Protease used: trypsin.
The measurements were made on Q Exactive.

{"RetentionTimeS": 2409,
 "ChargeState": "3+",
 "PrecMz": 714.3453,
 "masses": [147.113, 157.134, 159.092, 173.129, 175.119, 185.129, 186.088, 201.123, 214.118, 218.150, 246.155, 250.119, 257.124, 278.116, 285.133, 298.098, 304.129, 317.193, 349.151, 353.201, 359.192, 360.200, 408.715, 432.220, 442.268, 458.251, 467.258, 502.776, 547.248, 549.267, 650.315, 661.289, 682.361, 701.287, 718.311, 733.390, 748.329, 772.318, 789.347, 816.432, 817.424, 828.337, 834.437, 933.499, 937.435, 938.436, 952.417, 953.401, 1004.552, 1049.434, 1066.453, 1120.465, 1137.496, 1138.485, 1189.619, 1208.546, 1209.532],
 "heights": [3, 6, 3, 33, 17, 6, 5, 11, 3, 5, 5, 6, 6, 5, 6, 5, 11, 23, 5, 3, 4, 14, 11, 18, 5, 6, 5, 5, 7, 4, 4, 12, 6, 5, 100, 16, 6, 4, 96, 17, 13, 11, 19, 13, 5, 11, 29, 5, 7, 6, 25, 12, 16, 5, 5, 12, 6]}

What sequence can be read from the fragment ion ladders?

Charge 3+ and m/z 714.3453 put the neutral mass of the precursor at 2140.014 Da.

Starting from water plus a proton (19.018), the y series reads from the C-terminus:
y1 175.119: +156.101 = R
y2 246.155: +71.036 = A
y3 317.193: +71.038 = A
y4 432.220: +115.027 = D
y5 547.248: +115.028 = D
y6 661.289: +114.041 = N
y7 718.311: +57.022 = G
y8 789.347: +71.036 = A
y9 952.417: +163.070 = Y
y10 1066.453: +114.036 = N
y11 1137.496: +71.043 = A
y12 1208.546: +71.050 = A
The gap from the last y ion to the whole peptide (MH+) is 932.48, which corresponds to unidentified residues

Beginning at a proton (1.007), read the b ions from the N-terminus:
b2 185.129: +184.122 = a gap (could be A + L/I, in either order)
b4 442.268: +257.139 = a gap (could be E + K, or R + T, in either order)
b? 733.390: +291.122 = a gap (could be Q + Y, in either order)
b? 834.437: +101.047 = T
b? 933.499: +99.062 = V
b? 1004.552: +71.053 = A
b? 1189.619: +185.067 = a gap (could be A + N, or G + Q, in either order)

These singly charged ions give only part of the sequence: <gap 184.122><gap 257.139><gap 291.122>TVAANYAGNDDAAR.

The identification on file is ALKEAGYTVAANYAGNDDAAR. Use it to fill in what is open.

Gap 184.122 -> AL (184.121)
Gap 257.139 -> KE (257.138)
Gap 291.122 -> AGY (291.122)
The peptide's calculated mass is 2140.019 Da.

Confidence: 99%
Matched peaks: 157.13 -> a2, 173.13 -> int. TV-CO, 175.12 -> y1, 185.13 -> b2, 186.09 -> int. AN, 201.12 -> int. TV, 246.16 -> y2, 250.12 -> int. NY-CO, 257.12 -> int. AAN, 278.12 -> int. NY, 317.19 -> y3, 349.15 -> int. ANY, 408.72 -> b8-H2O++, 432.22 -> y4, 442.27 -> b4, 458.25 -> b9-H2O++, 467.26 -> b9++, 502.78 -> b10++, 547.25 -> y5, 661.29 -> y6, 701.29 -> y7-NH3, 718.31 -> y7, 733.39 -> b7, 772.32 -> y8-NH3, 789.35 -> y8, 816.43 -> b8-H2O, 817.42 -> b8-NH3, 834.44 -> b8, 933.50 -> b9, 952.42 -> y9, 1004.55 -> b10, 1049.43 -> y10-NH3, 1066.45 -> y10, 1120.47 -> y11-NH3, 1137.50 -> y11, 1189.62 -> b12, 1208.55 -> y12